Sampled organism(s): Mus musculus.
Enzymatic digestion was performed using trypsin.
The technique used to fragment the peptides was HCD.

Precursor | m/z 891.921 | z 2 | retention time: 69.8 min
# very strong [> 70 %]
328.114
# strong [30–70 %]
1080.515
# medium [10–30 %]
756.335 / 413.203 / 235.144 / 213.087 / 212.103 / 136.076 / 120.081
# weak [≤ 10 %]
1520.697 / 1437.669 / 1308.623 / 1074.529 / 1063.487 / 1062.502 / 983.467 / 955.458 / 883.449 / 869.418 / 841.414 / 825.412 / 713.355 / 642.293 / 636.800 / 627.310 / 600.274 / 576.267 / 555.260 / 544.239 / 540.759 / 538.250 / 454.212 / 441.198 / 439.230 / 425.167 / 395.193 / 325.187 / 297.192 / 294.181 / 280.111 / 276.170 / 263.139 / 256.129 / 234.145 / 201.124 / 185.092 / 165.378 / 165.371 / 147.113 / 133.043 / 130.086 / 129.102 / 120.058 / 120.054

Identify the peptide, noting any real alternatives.
1. YVPDDIPNINSTC[Carbamidomethyl]FK (prob. 0.99)

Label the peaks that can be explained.
mz,ion
120.081,F immonium
129.102,y1-H2O
130.086,y1-NH3
133.043,C(cam) immonium
136.076,Y immonium
147.113,y1
185.092,internal-PD-CO
212.103,internal-PN
213.087,internal-PD
235.144,a2
263.139,b2
276.170,y2-H2O
294.181,y2
325.187,internal-IPN
328.114,internal-PDD
439.230,internal-PNIN
441.198,internal-PDDI
454.212,y3
538.250,internal-PDDIP
540.759,y9 2+
555.260,y4
627.310,internal-PNINST
642.293,y5
756.335,y6
869.418,y7
983.467,y8
1062.502,y9-H2O
1063.487,y9-NH3
1080.515,y9
1308.623,y11
1520.697,y13

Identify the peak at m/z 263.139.
m/z 263.139 is labelled b2, which refers to the first 2 residues (YV), charge 1+.

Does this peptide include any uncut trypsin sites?
There are none.

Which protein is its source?
Afadin (Afdn, Q9QZQ1), residues 858 to 872.

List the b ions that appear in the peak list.
b2.